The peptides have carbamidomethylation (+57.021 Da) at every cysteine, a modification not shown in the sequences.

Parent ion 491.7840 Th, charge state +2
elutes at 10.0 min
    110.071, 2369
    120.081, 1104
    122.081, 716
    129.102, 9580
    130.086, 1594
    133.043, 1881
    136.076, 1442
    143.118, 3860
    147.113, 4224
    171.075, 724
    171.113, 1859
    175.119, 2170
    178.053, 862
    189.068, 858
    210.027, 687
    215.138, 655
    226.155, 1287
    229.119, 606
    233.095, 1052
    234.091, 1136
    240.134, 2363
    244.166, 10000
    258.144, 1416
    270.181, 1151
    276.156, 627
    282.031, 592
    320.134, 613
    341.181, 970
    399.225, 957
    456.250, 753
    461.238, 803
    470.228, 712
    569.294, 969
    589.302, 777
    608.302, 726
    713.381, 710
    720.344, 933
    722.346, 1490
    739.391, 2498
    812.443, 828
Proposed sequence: GIVEKPDPK
Certainty: very high
Chemical formula: C44H75N11O14; Theoretical neutral mass: 981.5495 Da; Matched intensity: 66%; Bond coverage: 6 of 8; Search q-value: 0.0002
Peak identities: y1-H2O at 129.102, y1-NH3 at 130.086, a2 at 143.118, y1 at 147.113, b2 at 171.113, y2-H2O at 226.155, internal VE at 229.119, internal EK-H2O at 240.134, y2 at 244.166, internal EK at 258.144, b3 at 270.181, y3-H2O at 341.181, b4 at 399.225, y4 at 456.250, internal EKPD at 470.228, y6 at 713.381, b7 at 739.391, y7 at 812.443

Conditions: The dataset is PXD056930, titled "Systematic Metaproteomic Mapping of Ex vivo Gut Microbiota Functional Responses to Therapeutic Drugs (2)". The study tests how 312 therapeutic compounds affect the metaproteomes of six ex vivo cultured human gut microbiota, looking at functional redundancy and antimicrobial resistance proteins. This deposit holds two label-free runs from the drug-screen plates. Sample details: organism: human gut metagenome; material: feces (ex vivo cultured gut microbiota). The protease used was trypsin. Data were collected with HCD fragmentation on Orbitrap Exploris 480.